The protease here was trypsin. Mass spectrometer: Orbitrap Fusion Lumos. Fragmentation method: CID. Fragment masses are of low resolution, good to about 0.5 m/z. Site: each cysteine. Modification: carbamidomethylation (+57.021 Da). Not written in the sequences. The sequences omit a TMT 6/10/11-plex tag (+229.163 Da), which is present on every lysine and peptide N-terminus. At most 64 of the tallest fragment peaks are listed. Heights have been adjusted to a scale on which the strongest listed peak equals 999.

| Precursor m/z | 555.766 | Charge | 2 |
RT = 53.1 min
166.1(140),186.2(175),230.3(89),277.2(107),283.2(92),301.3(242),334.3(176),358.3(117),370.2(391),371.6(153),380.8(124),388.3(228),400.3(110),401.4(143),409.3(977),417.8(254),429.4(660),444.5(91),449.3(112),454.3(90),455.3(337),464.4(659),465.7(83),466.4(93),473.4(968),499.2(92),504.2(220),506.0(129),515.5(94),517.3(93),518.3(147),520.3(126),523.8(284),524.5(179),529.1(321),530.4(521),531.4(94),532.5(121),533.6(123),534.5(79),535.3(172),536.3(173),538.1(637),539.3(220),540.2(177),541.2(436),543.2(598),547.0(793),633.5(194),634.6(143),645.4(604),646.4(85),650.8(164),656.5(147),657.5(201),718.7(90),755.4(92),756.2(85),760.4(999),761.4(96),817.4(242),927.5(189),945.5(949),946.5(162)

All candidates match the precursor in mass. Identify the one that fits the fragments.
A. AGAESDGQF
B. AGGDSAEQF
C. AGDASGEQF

Candidate A. Matching the b and y ions to the spectrum gives 9 for A, 6 for B and 6 for C.

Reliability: 99%
Labelled peaks: y1 at 166.1, y2-NH3 at 277.2, b1 at 301.3, b2 at 358.3, a3 at 401.4, b3 at 429.4, y4-NH3 at 449.3, y5-H2O at 535.3, y5-NH3 at 536.3, precursor-H2O++ at 547.0, b5 at 645.4, b5 isotope at 646.4, b6 at 760.4, b6 isotope at 761.4, b7 at 817.4, b8-H2O at 927.5, b8 at 945.5, b8 isotope at 946.5